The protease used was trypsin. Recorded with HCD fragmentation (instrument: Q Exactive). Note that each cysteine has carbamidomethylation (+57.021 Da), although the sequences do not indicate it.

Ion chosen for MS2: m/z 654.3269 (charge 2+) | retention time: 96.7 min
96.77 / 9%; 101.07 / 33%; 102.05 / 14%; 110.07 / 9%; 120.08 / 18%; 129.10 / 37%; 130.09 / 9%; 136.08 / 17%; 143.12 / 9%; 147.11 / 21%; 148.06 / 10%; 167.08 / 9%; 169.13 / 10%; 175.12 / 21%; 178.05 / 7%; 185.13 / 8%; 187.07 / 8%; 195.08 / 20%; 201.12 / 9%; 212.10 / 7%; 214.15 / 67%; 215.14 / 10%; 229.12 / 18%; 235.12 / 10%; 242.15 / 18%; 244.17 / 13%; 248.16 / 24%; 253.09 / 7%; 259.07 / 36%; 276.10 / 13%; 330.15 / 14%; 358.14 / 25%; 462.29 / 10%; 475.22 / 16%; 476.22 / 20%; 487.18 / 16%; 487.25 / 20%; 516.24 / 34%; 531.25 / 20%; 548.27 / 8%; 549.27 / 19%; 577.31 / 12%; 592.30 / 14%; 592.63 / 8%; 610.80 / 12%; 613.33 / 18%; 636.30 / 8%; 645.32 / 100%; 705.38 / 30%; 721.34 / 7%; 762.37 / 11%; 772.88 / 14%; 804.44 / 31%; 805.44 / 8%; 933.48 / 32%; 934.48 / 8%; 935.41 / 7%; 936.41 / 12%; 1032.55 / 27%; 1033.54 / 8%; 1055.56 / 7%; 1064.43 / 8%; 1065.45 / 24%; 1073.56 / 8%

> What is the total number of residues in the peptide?
11 residues long.

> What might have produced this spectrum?
QM(ox)VEVQDTITK
Confidence in the match: high, 99%

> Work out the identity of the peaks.
a1+ at 101.07, imm(E) at 102.05, y1-H2O+ at 129.10, y1-NH3+ at 130.09, y1+ at 147.11, b2-CH4SO+ at 212.10, y2+ at 248.16, b2-NH3+ at 259.07, b2+ at 276.10, b3-NH3+ at 358.14, y4+ at 462.29, internal M(ox)VEV at 475.22, b4-NH3+ at 487.18, y5+ at 577.31, prec-H2O++ at 645.32, y6+ at 705.38, y7+ at 804.44, y8+ at 933.48, y9+ at 1032.55

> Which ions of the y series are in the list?
y1, y2, y4, y5, y6, y7, y8 and y9.

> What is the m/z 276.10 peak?
The peak at m/z 276.10 comes from b2+, that is, the first 2 residues (QM), charge 1+.